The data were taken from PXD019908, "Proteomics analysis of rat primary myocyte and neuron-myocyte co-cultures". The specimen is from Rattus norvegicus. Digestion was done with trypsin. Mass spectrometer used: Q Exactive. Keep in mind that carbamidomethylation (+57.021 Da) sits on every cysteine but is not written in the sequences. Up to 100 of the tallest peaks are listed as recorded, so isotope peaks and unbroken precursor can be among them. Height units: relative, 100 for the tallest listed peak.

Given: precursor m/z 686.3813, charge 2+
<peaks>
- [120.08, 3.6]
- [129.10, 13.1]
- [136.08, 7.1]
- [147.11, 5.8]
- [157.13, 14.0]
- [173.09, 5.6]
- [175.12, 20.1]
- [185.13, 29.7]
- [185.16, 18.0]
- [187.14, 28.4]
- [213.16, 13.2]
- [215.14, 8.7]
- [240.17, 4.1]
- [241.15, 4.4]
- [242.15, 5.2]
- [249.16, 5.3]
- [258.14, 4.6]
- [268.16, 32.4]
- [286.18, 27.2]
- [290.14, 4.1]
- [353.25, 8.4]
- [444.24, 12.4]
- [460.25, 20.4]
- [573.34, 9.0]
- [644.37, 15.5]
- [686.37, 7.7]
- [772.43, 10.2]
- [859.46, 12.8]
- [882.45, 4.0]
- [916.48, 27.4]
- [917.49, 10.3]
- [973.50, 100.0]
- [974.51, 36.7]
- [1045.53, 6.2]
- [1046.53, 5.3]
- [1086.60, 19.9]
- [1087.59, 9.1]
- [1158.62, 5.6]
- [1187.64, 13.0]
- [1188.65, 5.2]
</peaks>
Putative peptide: LATLGGSQALGLDR
Confidence: 0.99
PTMs: none
Molecular formula: C58H102N18O20
Calculated mass: 1370.7518 Da
Precursor error: -2.7 ppm
Intensity explained: 77%
Precursor neutral mass: 1370.748 Da
Order not shown by the fragments: L1-A2, G11-L12
Identified fragments:
m/z 157.13: a2
m/z 173.09: AT internal
m/z 175.12: y1
m/z 185.13: b2
m/z 187.14: TL-CO internal
m/z 215.14: TL internal
m/z 242.15: ALG internal
m/z 268.16: b3-H2O
m/z 286.18: b3
m/z 290.14: y2
m/z 460.25: y4
m/z 573.34: y5
m/z 644.37: y6
m/z 772.43: y7
m/z 859.46: y8
m/z 916.48: y9
m/z 917.49: y9 isotope
m/z 973.50: y10
m/z 974.51: y10 isotope
m/z 1086.60: y11
m/z 1187.64: y12
m/z 1188.65: y12 isotope